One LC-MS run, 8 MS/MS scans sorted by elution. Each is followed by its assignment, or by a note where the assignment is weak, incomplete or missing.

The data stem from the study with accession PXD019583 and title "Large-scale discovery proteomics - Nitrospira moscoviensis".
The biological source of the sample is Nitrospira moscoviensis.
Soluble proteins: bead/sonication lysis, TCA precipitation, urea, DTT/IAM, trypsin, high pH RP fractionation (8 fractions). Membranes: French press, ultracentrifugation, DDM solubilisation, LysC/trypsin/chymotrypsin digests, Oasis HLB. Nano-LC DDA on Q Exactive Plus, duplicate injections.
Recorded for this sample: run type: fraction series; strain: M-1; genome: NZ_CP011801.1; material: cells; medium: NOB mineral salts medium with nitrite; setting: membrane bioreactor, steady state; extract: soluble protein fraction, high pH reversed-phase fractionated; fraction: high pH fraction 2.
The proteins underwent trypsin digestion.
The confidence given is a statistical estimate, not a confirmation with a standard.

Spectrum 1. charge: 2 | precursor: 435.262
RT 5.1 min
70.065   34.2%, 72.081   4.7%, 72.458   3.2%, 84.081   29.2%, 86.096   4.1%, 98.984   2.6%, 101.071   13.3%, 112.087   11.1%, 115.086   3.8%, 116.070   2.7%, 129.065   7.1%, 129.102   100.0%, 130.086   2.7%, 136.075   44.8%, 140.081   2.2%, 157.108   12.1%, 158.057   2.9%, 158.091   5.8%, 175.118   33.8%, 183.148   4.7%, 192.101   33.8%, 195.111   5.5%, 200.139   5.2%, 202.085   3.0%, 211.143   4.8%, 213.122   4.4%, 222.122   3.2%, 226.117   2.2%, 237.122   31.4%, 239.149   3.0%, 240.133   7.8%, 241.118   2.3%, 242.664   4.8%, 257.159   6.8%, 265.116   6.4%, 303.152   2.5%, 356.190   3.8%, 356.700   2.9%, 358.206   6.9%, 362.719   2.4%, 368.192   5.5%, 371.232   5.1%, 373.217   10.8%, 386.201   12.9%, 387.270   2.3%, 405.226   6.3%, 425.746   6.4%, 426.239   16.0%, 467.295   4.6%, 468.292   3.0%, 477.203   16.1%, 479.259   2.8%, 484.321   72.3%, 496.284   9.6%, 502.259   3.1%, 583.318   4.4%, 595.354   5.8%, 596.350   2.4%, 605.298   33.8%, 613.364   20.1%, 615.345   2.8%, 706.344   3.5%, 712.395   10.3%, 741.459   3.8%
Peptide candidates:
  GAKEPLVR, 99%
Theoretical neutral mass: 868.5131 Da | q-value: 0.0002 | From protein: DNA-directed RNA polymerase subunit beta (rpoB, A0A0K2GAJ6) | Precursor neutral mass: 868.509 Da | Stretches of unproven order: G1-A2, L6-V7
Peak labels:
ion	m/z
Imm-P	70.07
Imm-V	72.08
Imm-K-NH3	84.08
Imm-L/I	86.10
a2	101.07
Imm-R-NH3	112.09
b2	129.07
y1-H2O	157.11
y1-NH3	158.09
y1	175.12
b3-H2O	239.15
b3-NH3	240.13
y4++	242.66
b3	257.16
a4	358.21
y6-NH3++	362.72
b4-H2O	368.19
y6++	371.23
b4	386.20
y3	387.27
y4-NH3	467.30
y4	484.32
y5-H2O	595.35
y5	613.36
y6	741.46

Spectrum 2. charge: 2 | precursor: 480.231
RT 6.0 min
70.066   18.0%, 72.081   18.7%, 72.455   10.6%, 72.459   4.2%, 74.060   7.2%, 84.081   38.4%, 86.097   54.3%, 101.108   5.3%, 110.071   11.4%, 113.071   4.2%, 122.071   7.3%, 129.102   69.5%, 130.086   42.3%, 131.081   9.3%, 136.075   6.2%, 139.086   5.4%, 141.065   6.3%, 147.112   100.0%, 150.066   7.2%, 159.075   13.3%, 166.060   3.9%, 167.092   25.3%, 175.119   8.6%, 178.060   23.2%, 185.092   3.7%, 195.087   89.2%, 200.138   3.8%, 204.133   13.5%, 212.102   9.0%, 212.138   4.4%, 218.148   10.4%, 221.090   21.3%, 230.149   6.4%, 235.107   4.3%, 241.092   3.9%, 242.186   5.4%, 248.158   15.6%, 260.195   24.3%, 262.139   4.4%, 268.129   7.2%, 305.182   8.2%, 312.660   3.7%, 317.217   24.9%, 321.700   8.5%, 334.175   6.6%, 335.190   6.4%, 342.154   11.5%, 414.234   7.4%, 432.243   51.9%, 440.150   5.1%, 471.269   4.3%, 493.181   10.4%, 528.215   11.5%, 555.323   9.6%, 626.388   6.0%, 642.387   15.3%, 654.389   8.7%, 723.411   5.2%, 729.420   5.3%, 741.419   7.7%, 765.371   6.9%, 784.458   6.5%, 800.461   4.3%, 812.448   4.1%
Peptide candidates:
  GHFADPSTK, 99%
Theoretical neutral mass: 958.4508 Da | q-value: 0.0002 | From protein: Light-independent protochlorophyllide reductase subunit B-like C-terminal domain-containing protein (NITMOv2_0362, A0A0K2G763) | Precursor neutral mass: 958.447 Da | Stretches of unproven order: G1-H2, A4-D5
Peak labels:
ion	m/z
Imm-P	70.07
Imm-T	74.06
Imm-K-NH3	84.08
Imm-K	101.11
Imm-H	110.07
y1-H2O	129.10
y1-NH3	130.09
y1	147.11
a2	167.09
internal-PS	185.09
b2	195.09
y2-H2O	230.15
y2	248.16
y3	335.19
b3	342.15
y4-H2O	414.23
y4	432.24
b5	528.22
y7	765.37

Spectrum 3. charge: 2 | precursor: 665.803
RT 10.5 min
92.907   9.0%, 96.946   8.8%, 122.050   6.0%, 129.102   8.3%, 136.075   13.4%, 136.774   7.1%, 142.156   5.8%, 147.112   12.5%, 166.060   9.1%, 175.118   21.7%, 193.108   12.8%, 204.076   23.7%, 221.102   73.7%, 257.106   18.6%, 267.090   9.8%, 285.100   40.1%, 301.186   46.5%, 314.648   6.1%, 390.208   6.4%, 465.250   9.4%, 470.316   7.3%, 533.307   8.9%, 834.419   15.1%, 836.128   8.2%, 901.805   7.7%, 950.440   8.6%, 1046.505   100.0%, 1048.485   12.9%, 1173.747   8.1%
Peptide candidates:
  M(ox)HPDTAESATVR, 90%
Theoretical neutral mass: 1329.5983 Da | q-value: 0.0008 | From protein: Lon protease (lon, A0A0K2GGH6) | Precursor neutral mass: 1329.591 Da | Stretches of unproven order: M1-H2, P3-E7, S8-V11
Peak labels:
ion	m/z
y1	175.12
b2-CH4SO	221.10
a2	257.11
b2-H2O	267.09
b2	285.10
y5	533.31
y10	1046.51

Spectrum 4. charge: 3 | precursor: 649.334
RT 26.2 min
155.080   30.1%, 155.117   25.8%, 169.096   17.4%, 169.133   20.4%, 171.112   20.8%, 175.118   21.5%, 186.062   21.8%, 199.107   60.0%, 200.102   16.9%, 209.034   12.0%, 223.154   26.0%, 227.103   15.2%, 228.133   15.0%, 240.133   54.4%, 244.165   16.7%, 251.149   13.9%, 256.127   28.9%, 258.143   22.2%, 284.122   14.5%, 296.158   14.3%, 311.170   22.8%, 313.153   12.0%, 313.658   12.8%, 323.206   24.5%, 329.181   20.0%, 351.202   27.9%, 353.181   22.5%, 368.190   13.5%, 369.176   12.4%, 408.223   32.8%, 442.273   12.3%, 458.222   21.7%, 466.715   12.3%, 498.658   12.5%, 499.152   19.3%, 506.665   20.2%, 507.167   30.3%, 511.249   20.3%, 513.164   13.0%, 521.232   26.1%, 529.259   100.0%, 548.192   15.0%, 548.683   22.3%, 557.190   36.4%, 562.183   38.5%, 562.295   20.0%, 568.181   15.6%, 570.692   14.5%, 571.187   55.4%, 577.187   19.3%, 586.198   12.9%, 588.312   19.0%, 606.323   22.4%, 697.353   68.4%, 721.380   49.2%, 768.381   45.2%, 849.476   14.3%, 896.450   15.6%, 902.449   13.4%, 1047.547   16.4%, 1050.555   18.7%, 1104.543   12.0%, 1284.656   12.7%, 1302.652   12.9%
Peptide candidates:
  KEEAAPAAQNSKPGPVGPTP, 90%
Theoretical neutral mass: 1944.9905 Da | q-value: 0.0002 | From protein: Uncharacterized protein (NITMOv2_0744, A0A0K2G8B8) | Precursor neutral mass: 1944.980 Da | Stretches of unproven order: K1-E2, E3-A4, N10-S11, P13-P20
Peak labels:
ion	m/z
y2-H2O	199.11
b2-H2O	240.13
b5-H2O++	256.13
b2	258.14
y3-H2O	296.16
internal-AAPA	311.17
b6++	313.66
internal-PGPV	351.20
y4-H2O	353.18
internal-PAAQ	368.19
b3-H2O	369.18
internal-PGPVG	408.22
b4	458.22
b5-H2O	511.25
b5	529.26
y7-H2O	606.32
b7	697.35
y8	721.38
b8	768.38
y9	849.48
b9	896.45
y11	1050.56
y14-H2O	1302.65

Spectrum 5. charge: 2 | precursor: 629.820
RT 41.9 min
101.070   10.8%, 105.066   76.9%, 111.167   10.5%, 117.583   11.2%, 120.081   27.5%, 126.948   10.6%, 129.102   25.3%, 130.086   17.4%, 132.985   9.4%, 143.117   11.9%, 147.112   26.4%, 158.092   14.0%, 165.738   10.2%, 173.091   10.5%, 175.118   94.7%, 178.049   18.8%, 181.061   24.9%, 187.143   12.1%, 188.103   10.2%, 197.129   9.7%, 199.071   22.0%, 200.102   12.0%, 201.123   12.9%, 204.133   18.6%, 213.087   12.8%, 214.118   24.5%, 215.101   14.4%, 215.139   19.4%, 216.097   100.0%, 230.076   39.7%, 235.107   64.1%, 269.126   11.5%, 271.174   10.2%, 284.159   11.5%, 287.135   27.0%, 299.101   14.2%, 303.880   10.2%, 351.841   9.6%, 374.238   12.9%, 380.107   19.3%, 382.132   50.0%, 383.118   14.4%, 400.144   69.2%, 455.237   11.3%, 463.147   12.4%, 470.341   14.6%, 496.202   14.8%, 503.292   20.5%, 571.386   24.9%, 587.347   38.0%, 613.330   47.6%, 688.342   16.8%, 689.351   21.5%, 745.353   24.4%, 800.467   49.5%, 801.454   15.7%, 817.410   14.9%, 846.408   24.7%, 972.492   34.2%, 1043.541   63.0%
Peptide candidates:
  SQAGDGGDLAVLR, 90%
Theoretical neutral mass: 1257.6313 Da | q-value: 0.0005 | From protein: Putative Deoxyhypusine synthase (NITMOv2_4302, A0A0K2GII3) | Precursor neutral mass: 1257.625 Da | Stretches of unproven order: S1-Q2, G4-D5, G6-D8, L9-L12
Peak labels:
ion	m/z
Imm-Q	101.07
y1-NH3	158.09
y1	175.12
a2	188.10
b2-NH3	199.07
b2	216.10
internal-GDG	230.08
b3-H2O	269.13
y2-NH3	271.17
b3	287.14
y5	571.39
y8	800.47
y10	972.49
y11	1043.54

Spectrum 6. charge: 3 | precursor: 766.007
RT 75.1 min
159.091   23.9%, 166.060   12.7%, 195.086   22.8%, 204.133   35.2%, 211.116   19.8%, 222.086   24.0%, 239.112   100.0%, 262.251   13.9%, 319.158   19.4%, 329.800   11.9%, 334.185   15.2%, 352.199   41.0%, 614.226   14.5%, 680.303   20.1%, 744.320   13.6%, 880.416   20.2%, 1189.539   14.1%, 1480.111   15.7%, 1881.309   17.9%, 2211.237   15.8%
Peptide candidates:
  THIGQEVDFTWTHM(ox)FMDGK, 65%
  THIGQEVDFTWTHMFM(ox)DGK, 25%
From protein: Alginate export domain-containing protein (NITMOv2_4425, A0A0K2GIM6) | Precursor neutral mass: 2294.999 Da
Peak labels for the first candidate:
ion	m/z
Imm-W	159.09
y2	204.13
a2	211.12
b2	239.11
y3	319.16
b3-H2O	334.19
b3	352.20
y6-CH4SO	680.30
y6	744.32
b8	880.42

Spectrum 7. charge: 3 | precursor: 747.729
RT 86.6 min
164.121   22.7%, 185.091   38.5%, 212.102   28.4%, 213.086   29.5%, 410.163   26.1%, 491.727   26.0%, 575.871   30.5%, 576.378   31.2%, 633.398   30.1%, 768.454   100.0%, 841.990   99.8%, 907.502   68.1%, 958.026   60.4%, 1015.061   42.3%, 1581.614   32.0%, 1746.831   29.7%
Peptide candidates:
  DPNTMFGVNDVLVGGVVVRPR, 90%
Theoretical neutral mass: 2240.1736 Da | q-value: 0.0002 | From protein: IPT/TIG domain-containing protein (NITMOv2_2480, A0A0K2GD69) | Precursor neutral mass: 2240.165 Da | Stretches of unproven order: D1-P2, G7-N9, V11-R21
Peak labels:
ion	m/z
a2	185.09
internal-PN	212.10
b2	213.09
b4-H2O	410.16
y11++	575.87
y12++	633.40
y15++	768.45
y16++	841.99
y17++	907.50
y18++	958.03
y19++	1015.06

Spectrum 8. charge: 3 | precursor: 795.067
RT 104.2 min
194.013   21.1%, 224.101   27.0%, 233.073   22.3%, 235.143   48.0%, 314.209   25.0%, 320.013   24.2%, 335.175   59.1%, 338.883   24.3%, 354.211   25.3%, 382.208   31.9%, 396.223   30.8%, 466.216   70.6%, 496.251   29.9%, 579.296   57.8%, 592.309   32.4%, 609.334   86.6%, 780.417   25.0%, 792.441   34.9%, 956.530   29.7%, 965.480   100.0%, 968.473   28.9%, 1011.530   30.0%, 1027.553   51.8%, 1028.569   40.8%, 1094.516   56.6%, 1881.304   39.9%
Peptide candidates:
  LPGNLNISFAYVEGESLLMGMK, 90%
Theoretical neutral mass: 2382.1963 Da | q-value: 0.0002 | From protein: Cysteine desulfurase IscS (iscS, A0A0K2GIC1) | Precursor neutral mass: 2382.179 Da | Stretches of unproven order: L1-N4, L5-N6, I7-F9, Y11-V12, G14-L17, G20-K22
Peak labels:
ion	m/z
internal-SLL	314.21
y3	335.18
a4	354.21
b4	382.21
y4	466.22
internal-PGNLN	496.25
y5	579.30
b6-NH3	592.31
b6	609.33
b9	956.53
y9	965.48
b10	1027.55
y10	1094.52